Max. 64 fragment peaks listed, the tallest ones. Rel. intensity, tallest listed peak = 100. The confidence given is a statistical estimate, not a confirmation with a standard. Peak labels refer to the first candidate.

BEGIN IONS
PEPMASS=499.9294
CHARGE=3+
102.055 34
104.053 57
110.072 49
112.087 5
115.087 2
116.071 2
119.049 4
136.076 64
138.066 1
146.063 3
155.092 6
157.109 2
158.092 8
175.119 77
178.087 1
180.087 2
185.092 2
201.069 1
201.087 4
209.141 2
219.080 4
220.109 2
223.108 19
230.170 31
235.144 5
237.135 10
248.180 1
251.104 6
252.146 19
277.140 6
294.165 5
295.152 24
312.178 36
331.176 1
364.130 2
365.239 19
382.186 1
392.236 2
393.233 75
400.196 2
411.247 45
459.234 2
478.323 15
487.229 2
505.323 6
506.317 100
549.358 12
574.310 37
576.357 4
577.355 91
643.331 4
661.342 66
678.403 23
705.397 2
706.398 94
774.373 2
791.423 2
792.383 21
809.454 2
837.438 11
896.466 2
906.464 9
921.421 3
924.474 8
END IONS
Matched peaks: y1 at 175.119, y2 at 312.178, y3 at 411.247, y4 at 574.310, y5 at 661.342, y5^2 at 331.176, y6 at 792.383, y7 at 921.421, b1 at 393.233, b2 at 506.317, b3 at 577.355, b4 at 706.398, b5 at 837.438, b6 at 924.474, y1-18 at 157.109, y1-17 at 158.092, y2-18 at 294.165, y2-17 at 295.152, y5-18 at 643.331, y6-18 at 774.373, b6-18 at 906.464, a1 at 365.239, a2 at 478.323, a3 at 549.358, a4 at 678.403, int. MS-18 at 201.069, int. AE at 201.087, int. VH-28 at 209.141, int. MS at 219.080, int. SY-28 at 223.108, int. VH at 237.135, int. SY at 251.104, int. YVH at 400.196, int. SYVH at 487.229, imm E at 102.055, imm M at 104.053, imm H at 110.072, imm R-17 at 112.087, imm Y at 136.076, cleaved tag at 230.170
Best match: [+229.1629]-YLAEMSYVHR 99%
Modifications: a TMT 6/10/11-plex tag on the N-terminus; Formula: C65[13C]4H105N16[15N]O18S; Calculated mass: 1496.7649 Da; Intensity explained: 93%; Cleavages seen: 9 of 9; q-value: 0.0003; Taxon: Homo sapiens

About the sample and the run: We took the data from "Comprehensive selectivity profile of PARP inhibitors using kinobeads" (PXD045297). In terms of species, the sample is from Homo sapiens. Experimental condition: material: lysate mix of HEK293, K-562, HepG2 cells and placenta; method: kinobeads pull-down, TMT labelled. Digestion protease: trypsin.